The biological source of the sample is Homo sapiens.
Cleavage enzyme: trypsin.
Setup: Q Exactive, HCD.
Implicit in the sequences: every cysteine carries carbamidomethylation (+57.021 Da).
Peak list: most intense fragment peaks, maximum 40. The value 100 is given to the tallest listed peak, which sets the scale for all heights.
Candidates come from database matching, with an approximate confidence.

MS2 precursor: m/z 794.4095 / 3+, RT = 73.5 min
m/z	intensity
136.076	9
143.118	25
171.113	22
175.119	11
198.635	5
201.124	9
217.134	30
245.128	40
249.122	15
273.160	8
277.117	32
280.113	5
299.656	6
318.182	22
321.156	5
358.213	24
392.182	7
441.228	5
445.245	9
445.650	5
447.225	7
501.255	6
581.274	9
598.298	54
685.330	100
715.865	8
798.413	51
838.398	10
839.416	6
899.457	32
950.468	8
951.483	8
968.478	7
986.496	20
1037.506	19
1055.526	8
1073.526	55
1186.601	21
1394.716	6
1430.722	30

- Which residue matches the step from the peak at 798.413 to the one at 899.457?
  The step is 101.044; threonine (T) has residue mass 101.048 and matches it.

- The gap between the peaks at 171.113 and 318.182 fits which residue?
  A difference of 147.069 is observed; it matches phenylalanine (F), residue mass 147.068.

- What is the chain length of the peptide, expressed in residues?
  A total of 20 residues.

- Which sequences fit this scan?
  GLFEYDLLPFLSSTISPYYR
P(correct): 0.99
Close rivals: none

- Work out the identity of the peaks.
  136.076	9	imm Y
143.118	25	a2
171.113	22	b2
175.119	11	y1
198.635	5	n/a
201.124	9	int(LS)
217.134	30	int(PF-CO)
245.128	40	int(PF)
249.122	15	int(FE-CO)
273.160	8	n/a
277.117	32	int(FE)
280.113	5	n/a
299.656	6	y4²⁺
318.182	22	b3
321.156	5	y2-NH3
358.213	24	int(LPF)
392.182	7	int(YDL)
441.228	5	y7-H2O²⁺
445.245	9	int(PFLS)
445.650	5	n/a
447.225	7	b4
501.255	6	n/a
581.274	9	y4-NH3
598.298	54	y4
685.330	100	y5
715.865	8	y12²⁺
798.413	51	y6
838.398	10	b7
839.416	6	n/a
899.457	32	y7
950.468	8	n/a
951.483	8	b8
968.478	7	y8-H2O
986.496	20	y8
1037.506	19	n/a
1055.526	8	y9-H2O
1073.526	55	y9
1186.601	21	y10
1394.716	6	n/a
1430.722	30	y12

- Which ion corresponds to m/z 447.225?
  The identity of the m/z 447.225 peak is b4: the first 4 residues (GLFE), charge 1+.

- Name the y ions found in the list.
  y1, y4, y5, y6, y7, y8, y9, y10 and y12.

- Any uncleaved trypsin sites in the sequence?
  Count: 0.